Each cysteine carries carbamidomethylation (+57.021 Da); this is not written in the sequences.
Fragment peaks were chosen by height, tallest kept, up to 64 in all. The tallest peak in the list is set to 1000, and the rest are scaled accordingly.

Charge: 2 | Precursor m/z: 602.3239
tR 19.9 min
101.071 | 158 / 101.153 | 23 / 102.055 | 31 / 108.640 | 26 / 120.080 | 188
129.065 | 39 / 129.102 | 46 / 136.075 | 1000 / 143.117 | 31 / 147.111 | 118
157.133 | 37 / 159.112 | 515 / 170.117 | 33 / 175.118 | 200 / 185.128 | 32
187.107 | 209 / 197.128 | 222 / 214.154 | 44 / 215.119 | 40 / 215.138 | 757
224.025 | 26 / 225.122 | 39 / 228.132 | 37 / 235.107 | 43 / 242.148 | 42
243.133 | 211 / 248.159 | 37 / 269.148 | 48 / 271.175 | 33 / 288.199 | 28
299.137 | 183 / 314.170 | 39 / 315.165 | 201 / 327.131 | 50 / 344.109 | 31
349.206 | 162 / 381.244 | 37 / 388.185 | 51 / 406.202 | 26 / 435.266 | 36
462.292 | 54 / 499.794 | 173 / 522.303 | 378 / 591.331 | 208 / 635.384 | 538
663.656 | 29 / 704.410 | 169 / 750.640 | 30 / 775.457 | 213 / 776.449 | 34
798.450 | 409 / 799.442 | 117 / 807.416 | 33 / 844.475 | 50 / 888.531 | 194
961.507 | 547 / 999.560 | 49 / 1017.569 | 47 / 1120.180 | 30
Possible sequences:
- EIYYLSFLR	firm
PTMs: none | Elemental formula: C59H86N12O15 | Monoisotopic mass: 1202.6336 Da | Mass error: -0.3 ppm | Bonds covered: 7 of 8 | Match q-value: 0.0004 | Source protein: Presporeless protein A (pslA, Q55FB8) | Residues: 515-523 | Order not shown by the fragments: E1-I2
Peak labels:
102.055	a1+
120.080	F immonium
136.075	Y immonium
175.118	y1+
215.138	a2+
225.122	b2-H2O+
235.107	internal-SF
243.133	b2+
271.175	y2-NH3+
288.199	y2+
299.137	internal-YY-CO
327.131	internal-YY
388.185	b3-H2O+
406.202	b3+
435.266	y3+
522.303	y4+
635.384	y5+
798.450	y6+
961.507	y7+
Probable second peptide in the scan: SVQLAIEITTK (2+, m/z 601.85): y1+ 147.111, b2+ 187.107, y2+ 248.159, b3+ 315.165, y3+ 349.206, y4+ 462.292, y5+ 591.331, y7+ 775.457, y8+ 888.531

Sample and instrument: The study covers Dictyostelium discoideum and Salmonella enterica subsp. enterica serovar Typhimurium str. 14028S. Sample conditions: fraction: gel slice 3. The proteins were cleaved with trypsin. The mass spectrometer used was Q Exactive, with HCD as the fragmentation method.